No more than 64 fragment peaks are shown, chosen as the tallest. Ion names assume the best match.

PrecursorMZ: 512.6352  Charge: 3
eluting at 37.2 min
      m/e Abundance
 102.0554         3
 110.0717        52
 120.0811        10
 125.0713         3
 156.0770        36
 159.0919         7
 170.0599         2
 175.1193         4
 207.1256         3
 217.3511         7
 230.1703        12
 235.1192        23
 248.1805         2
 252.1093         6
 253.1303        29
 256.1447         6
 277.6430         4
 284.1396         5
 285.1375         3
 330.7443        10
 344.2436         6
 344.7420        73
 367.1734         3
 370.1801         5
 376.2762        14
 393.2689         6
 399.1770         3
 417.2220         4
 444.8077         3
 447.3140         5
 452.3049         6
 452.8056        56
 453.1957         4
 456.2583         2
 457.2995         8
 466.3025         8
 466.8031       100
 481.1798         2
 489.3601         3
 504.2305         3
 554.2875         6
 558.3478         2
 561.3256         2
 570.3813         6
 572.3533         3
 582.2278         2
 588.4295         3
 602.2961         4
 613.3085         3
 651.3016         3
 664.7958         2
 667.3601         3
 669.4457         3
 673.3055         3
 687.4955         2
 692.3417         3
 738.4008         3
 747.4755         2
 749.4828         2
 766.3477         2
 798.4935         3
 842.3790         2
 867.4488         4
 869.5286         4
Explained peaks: 175.1193 = y(1) | 417.2220 = y(3) | 554.2875 = y(4) | 277.6430 = y(4) 2+ | 667.3601 = y(5) | 738.4008 = y(6) | 867.4488 = y(7) | 457.2995 = b(2) | 570.3813 = b(3) | 669.4457 = b(4) | 798.4935 = b(5) | 869.5286 = b(6) | 102.0554 = E immonium | 110.0717 = H immonium | 230.1703 = whole tag
Ranking:
1. (tmt)-NIIVEALHNQR - 85%
Elemental formula: C64[13C]4H115N20[15N]O19 | Explained intensity: 19% | Species: Rattus norvegicus | Precursor neutral mass: 1534.884 Da | Termini: one end was not made by the enzyme | Residues whose order the peaks leave open: N1-I2, N9-Q10

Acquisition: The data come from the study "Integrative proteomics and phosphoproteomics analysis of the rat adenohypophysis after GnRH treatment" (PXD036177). The sample material stems from Rattus norvegicus. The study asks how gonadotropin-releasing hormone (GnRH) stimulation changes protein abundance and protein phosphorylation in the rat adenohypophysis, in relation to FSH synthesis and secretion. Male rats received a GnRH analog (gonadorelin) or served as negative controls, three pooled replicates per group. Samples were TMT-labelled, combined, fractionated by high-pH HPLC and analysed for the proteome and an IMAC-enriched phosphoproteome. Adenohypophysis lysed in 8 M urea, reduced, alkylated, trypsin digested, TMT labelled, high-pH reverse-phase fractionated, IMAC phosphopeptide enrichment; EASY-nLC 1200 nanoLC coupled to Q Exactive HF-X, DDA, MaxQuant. Conditions of this sample: material: adenohypophysis; multiplexed conditions: negative control and GnRH (gonadorelin) treated. Digestion was done with trypsin. MS2 fragmentation method: HCD.